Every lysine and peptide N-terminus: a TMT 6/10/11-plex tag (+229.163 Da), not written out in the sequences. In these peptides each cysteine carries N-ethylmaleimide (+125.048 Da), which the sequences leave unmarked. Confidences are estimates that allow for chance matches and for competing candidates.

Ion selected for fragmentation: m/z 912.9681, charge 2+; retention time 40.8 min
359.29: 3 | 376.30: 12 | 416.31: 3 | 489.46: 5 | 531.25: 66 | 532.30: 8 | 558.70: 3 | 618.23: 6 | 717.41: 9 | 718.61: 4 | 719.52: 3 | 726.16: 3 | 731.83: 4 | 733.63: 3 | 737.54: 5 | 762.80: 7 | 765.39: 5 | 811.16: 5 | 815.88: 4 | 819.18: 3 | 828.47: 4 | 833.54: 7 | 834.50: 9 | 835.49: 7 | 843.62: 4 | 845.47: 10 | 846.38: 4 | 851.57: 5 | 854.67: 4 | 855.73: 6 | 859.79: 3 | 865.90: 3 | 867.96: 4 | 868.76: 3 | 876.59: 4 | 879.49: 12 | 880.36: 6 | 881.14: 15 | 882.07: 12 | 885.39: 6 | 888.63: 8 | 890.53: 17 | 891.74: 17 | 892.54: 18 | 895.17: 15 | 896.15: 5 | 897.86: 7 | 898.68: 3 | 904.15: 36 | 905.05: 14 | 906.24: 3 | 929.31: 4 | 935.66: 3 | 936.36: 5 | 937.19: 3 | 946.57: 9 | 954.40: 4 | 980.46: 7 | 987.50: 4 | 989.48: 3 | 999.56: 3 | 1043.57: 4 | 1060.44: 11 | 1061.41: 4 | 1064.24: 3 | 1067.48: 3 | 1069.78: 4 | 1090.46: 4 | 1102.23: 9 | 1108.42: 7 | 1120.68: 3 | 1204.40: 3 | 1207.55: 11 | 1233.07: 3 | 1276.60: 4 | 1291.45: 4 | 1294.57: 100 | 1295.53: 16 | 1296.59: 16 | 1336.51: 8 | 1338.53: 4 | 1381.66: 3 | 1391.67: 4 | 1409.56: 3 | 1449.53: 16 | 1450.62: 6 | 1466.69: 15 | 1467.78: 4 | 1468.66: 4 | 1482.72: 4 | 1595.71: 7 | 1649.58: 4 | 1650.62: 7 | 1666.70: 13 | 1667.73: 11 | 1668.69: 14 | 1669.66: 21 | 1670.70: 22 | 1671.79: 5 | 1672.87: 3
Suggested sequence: EGDSFNTQCLK 99%
Formula: C73[13C]8H127N17[15N]2O26S
Share of listed intensity explained: 49%
Cleavages seen: 10 of 10
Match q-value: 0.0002
Taxon: Mus musculus
Precursor neutral mass: 1823.922 Da
Peak assignments:
mz,ion
376.30,y1
416.31,b2
489.46,y2
531.25,b3
532.30,b3 isotope
618.23,b4
717.41,y3
718.61,y3 isotope
765.39,b5
828.47,y4-NH3
845.47,y4
846.38,y4 isotope
879.49,b6
880.36,b6 isotope
904.15,parent-H2O++
946.57,y5
980.46,b7
1043.57,y6-NH3
1060.44,y6
1061.41,y6 isotope
1090.46,b8-H2O
1108.42,b8
1207.55,y7
1276.60,y8-H2O
1294.57,y8
1295.53,y8 isotope
1336.51,b9
1391.67,y9-H2O
1409.56,y9
1449.53,b10
1450.62,b10 isotope
1466.69,y10
1467.78,y10 isotope

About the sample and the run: Species of origin: Mus musculus. The protease here was trypsin. Spectra from LTQ Orbitrap Velos, fragmentation method CID. Fragments were measured at unit resolution, so match them within 0.5 m/z.